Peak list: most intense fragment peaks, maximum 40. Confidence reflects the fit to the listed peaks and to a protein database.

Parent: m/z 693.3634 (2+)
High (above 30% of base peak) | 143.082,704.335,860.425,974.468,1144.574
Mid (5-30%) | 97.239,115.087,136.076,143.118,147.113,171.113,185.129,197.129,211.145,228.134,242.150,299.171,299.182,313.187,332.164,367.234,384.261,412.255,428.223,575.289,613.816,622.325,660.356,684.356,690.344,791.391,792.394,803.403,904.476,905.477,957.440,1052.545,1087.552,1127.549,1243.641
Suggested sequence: AAVGLNGVEFEGSK(+8), probability 99%
Monoisotopic mass: 1384.7078 Da; Error: +3.2 ppm; Intensity explained: 73%; Bonds covered: 11 of 13; Protein: IGF-II mRNA-binding protein, isoform L (Imp, M9NF14); Residues: 97-110; Organism: Drosophila melanogaster; Residues whose order the peaks leave open: S13-K14
Peak labels: y9+ at 974.468; b12+ at 1144.574; y8+ at 860.425; y6+ at 704.335; b2+ at 143.082; a5+ at 384.261; b3+ at 242.150; y12++ at 622.325; b11+ at 1087.552; y5+ at 575.289; b4+ at 299.171; a2+ at 115.087; internal-AV-CO at 143.118; y4+ at 428.223; y12+ at 1243.641; y9-NH3+ at 957.440; y7+ at 803.403; b5+ at 412.255; y3+ at 299.182; internal-LN at 228.134; internal-AV at 171.113; parent-H2O++ at 684.356; y12-NH3++ at 613.816

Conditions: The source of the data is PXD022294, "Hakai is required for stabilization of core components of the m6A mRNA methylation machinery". Biological source: Drosophila melanogaster. Sample conditions: strain: S2R+; material: cells; silac mix: Hakai knockdown (heavy) vs lacZ control knockdown (light), forward. enzyme=trypsin. Spectra were recorded on Q Exactive Plus using HCD fragmentation.